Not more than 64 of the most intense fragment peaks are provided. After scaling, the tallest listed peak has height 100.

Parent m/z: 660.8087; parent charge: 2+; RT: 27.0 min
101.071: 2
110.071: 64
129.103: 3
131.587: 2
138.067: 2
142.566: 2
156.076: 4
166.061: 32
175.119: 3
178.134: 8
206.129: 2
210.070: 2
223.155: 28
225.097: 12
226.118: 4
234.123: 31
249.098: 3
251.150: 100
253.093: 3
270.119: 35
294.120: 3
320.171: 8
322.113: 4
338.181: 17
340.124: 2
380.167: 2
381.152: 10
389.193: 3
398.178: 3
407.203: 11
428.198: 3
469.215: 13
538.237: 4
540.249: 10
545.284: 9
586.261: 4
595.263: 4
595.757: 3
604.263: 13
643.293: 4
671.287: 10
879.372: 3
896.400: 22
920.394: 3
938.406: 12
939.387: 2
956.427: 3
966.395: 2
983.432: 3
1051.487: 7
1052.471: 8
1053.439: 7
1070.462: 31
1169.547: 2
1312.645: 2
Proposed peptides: {"LHSSPQMAAQHN": "99%"}
PTMs: none
Elemental formula: C54H85N19O18S
Bonds covered: 9 of 11
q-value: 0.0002
Protein match: Scinderin (Scin, Q60604)
Species: Mus musculus
Specificity: one end was not made by the enzyme
Order not shown by the fragments: P5-Q6, H11-N12
Fragment matches:
101.071: 2 imm. Q
110.071: 64 imm. H
129.103: 3 n/a
131.587: 2 n/a
138.067: 2 n/a
142.566: 2 n/a
156.076: 4 n/a
166.061: 32 n/a
175.119: 3 n/a
178.134: 8 n/a
206.129: 2 n/a
210.070: 2 n/a
223.155: 28 a(2)
225.097: 12 int. HS
226.118: 4 int. PQ
234.123: 31 n/a
249.098: 3 n/a
251.150: 100 b(2)
253.093: 3 y(2)-NH3
270.119: 35 y(2)
294.120: 3 n/a
320.171: 8 b(3)-H2O
322.113: 4 n/a
338.181: 17 b(3)
340.124: 2 n/a
380.167: 2 y(3)-H2O
381.152: 10 y(3)-NH3
389.193: 3 n/a
398.178: 3 y(3)
407.203: 11 b(4)-H2O
428.198: 3 int. PQMA
469.215: 13 y(4)
538.237: 4 n/a
540.249: 10 y(5)
545.284: 9 n/a
586.261: 4 b(11)-NH3++
595.263: 4 y(11)-H2O++
595.757: 3 y(11)-NH3++
604.263: 13 y(11)++
643.293: 4 n/a
671.287: 10 y(6)
879.372: 3 y(8)-NH3
896.400: 22 y(8)
920.394: 3 n/a
938.406: 12 n/a
939.387: 2 n/a
956.427: 3 n/a
966.395: 2 y(9)-NH3
983.432: 3 y(9)
1051.487: 7 b(10)
1052.471: 8 n/a
1053.439: 7 y(10)-NH3
1070.462: 31 y(10)
1169.547: 2 n/a
1312.645: 2 n/a

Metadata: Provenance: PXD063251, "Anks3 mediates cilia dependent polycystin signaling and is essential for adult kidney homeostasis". The sample comes from Mus musculus. Recorded for this sample: strain: Pkd1 flox/flox; Pax8rtTA; TetOCre; material: primary kidney cell culture; extract: anti-Anks3 immunoprecipitate, 75 kDa gel band. Proteins were cut into peptides with trypsin. The data come from Q Exactive Plus.